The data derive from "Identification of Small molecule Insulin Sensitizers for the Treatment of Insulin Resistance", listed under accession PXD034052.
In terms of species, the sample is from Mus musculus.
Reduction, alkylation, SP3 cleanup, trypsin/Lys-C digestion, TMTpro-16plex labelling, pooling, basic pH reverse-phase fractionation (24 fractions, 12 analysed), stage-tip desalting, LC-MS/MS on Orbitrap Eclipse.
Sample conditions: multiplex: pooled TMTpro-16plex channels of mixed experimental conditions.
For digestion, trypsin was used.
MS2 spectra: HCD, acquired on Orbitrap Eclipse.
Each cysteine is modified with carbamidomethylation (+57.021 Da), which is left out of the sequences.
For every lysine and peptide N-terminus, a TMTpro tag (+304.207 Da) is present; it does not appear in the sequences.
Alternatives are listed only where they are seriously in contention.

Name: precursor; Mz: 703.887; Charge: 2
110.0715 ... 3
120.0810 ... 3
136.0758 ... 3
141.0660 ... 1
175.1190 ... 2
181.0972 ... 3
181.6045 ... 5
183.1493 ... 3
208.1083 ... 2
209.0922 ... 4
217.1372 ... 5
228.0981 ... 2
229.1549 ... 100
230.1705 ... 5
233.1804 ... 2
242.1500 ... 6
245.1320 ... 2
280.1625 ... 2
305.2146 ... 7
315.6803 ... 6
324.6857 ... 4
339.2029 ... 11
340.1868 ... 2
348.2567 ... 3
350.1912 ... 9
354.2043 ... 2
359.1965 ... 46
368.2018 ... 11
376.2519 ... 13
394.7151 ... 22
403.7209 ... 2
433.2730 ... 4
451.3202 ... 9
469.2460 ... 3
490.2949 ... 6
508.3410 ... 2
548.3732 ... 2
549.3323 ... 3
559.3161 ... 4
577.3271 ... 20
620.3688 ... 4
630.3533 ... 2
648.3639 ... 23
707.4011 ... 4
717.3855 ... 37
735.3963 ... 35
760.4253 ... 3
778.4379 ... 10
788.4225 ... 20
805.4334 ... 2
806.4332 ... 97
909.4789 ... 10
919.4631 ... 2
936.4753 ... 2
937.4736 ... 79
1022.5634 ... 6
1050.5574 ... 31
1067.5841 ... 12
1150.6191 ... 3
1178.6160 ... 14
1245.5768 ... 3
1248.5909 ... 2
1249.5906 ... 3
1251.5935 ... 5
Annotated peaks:
229.1549 → y2
806.4332 → b7
937.4736 → b8
717.3855 → b6-H2O
735.3963 → b6
1050.5574 → b9
648.3639 → b5
788.4225 → b7-H2O
577.3271 → b4
1178.6160 → b10
376.2519 → b1
339.2029 → y3-H2O
778.4379 → a7
909.4789 → a8
305.2146 → whole tag
490.2949 → b3
1022.5634 → a9
242.1500 → int. LQ
217.1372 → int. ML-CO
433.2730 → b2
559.3161 → b4-H2O
620.3688 → a5
707.4011 → a6
549.3323 → a4
1150.6191 → a10
348.2567 → a1
245.1320 → int. ML
630.3533 → b5-H2O
340.1868 → y3-NH3
919.4631 → b8-H2O
Likeliest peptide: AGGSASAMLQPL
ID confidence: 99%
Mods: only the fixed ones | Molecular formula: C54[13C]7H104N14[15N]2O19S | Backbone bonds with an ion: 10 of 11 | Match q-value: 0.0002 | From protein: Proteasome subunit beta type-1 (Psmb1, O09061) | Position in protein: 164-175 | Neutral mass: 1405.759 Da | Stretches of unproven order: P11-L12